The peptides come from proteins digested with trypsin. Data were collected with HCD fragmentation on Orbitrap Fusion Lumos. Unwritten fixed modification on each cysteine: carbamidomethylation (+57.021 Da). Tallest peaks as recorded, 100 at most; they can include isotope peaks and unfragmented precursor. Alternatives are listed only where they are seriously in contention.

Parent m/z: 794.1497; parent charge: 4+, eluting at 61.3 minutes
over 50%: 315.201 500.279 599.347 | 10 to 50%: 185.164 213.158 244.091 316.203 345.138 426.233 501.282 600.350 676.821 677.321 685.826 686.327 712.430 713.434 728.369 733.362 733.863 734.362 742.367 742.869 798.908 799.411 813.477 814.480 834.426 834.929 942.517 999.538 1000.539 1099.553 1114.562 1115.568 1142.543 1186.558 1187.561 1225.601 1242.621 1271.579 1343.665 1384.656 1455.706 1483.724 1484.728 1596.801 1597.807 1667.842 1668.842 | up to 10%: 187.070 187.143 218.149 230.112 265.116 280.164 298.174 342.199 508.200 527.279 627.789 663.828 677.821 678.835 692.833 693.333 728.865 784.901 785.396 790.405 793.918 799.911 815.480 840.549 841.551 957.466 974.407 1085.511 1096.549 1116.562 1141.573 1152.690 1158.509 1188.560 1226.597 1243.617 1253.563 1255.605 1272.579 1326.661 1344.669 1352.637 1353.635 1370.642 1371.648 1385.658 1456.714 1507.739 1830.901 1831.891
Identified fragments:
y2 +AK: 218.149
y3 +P: 315.201
y5 +GQ: 500.279
y6 +V: 599.347
y7 +L: 712.430
y8 +T: 813.477
y9 +E: 942.517
y10 +G: 999.538
y11 +D: 1114.562
y12 +Q: 1242.621
y13 +T: 1343.665
b2 +VL: 213.158
b3 +E: 342.199
b5 +NA: 527.279
b10: 1085.511
b11 +T: 1186.558
b13 +PS: 1370.642
b13++: 685.826
b14 +I: 1483.724
b14++: 742.367
b15 +I: 1596.801
b15++: 798.908
b16 +A: 1667.842
b16++: 834.426
b17 +Y: 1830.901
y3-NH3: 298.174
y4-NH3: 426.233
y11-H2O: 1096.549
y12-NH3: 1225.601
y13-NH3++: 663.828
b13-H2O: 1352.637
b13-H2O++: 676.821
b14-H2O++: 733.362
a2: 185.164
internal EG: 187.070
internal TQ: 230.112
internal EN: 244.091
internal YT: 265.116
internal TQD: 345.138
internal YTQD: 508.200
y3 M+1: 316.203
y5 M+1: 501.282
y6 M+1: 600.350
b13-H2O++ M+1: 677.321
b13-H2O++ M+2: 677.821
b13++ M+1: 686.327
y7 M+1: 713.434
b14-H2O++ M+1: 733.863
b14-H2O++ M+2: 734.362
b14++ M+1: 742.869
b15++ M+1: 799.411
b15++ M+2: 799.911
y8 M+1: 814.480
y8 M+2: 815.480
b16++ M+1: 834.929
y10 M+1: 1000.539
y11 M+1: 1115.568
y11 M+2: 1116.562
b11 M+1: 1187.561
b11 M+2: 1188.560
y12-NH3 M+1: 1226.597
y12 M+1: 1243.617
y13 M+1: 1344.669
b13-H2O M+1: 1353.635
b13 M+1: 1371.648
b14 M+1: 1484.728
b15 M+1: 1597.807
b16 M+1: 1668.842
b17 M+1: 1831.891
Rank 1: VLENAEGDRTTPSIIAYTQDGETLVGQPAK
Confidence: high
Other contenders: none
Elemental formula: C136H221N37O50; Cleavages seen: 20 of 29; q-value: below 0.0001; Observed mass: 3172.570 Da; Order taken from the database: V1-L2, N4-A5, E6-T10, P12-S13, G26-Q27, A29-K30